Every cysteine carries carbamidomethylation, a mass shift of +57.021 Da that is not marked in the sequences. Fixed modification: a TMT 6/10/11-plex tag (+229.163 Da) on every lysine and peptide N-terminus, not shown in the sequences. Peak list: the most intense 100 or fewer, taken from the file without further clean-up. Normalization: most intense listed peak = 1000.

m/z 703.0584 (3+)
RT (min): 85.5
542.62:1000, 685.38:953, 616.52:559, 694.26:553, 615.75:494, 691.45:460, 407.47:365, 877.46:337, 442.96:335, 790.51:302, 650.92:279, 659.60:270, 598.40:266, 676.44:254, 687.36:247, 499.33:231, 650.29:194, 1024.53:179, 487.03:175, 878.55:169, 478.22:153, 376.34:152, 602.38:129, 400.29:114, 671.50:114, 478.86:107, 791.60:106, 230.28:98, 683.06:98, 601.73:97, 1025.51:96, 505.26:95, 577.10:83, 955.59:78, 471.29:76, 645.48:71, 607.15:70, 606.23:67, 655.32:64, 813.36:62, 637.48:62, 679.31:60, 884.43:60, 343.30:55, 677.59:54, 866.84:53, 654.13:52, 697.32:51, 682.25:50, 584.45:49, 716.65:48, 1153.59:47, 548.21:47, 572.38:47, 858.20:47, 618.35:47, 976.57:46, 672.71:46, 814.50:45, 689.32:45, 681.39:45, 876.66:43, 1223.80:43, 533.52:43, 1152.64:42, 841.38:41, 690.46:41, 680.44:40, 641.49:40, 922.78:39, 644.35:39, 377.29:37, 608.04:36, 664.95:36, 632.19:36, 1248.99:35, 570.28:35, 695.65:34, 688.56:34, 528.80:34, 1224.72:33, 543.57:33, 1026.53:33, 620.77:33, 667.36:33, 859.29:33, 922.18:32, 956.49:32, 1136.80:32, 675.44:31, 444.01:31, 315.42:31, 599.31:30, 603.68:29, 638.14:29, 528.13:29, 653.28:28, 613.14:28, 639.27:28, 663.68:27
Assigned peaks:
mz,ion
376.34,y1
505.26,y2
790.51,y5
877.46,y6
1024.53,y7
1152.64,y8
577.10,y8++
1223.80,y9
676.44,b4
407.47,b5++
442.96,b6++
955.59,b7
542.62,b8++
615.75,b9++
659.60,b10++
685.38,y4-H2O
650.29,b10-H2O++
478.22,b7++ or y11+++
377.29,y1 isotope
677.59,b4 isotope
791.60,y5 isotope
878.55,y6 isotope
956.49,b7 isotope
1025.51,y7 isotope
1224.72,y9 isotope
Candidate: AIYVHAAQFSSPTEK
Chance of being right: 0.99
Mods: only the fixed ones
Chemical formula: C91[13C]8H153N21[15N]2O27
Mass error: +0.9 ppm
Cleavages seen: 9 of 14
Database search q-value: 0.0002
From protein: Pre-mRNA-splicing factor SYF1 (PAPYR_5977, A0ABQ8ULS6)
Position in protein: 659-673
Measured neutral mass: 2106.153 Da
Residues whose order the peaks leave open: A1-V4, S11-T13

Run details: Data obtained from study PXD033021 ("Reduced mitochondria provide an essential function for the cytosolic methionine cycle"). The sample was sourced from Paratrimastix pyriformis. Conditions of this sample: material: cells; tmt channels: differential centrifugation subcellular fractions (LOPIT). Proteolysis: trypsin. These are CID spectra acquired on Orbitrap Fusion. Fragment masses are of low resolution, good to about 0.5 m/z.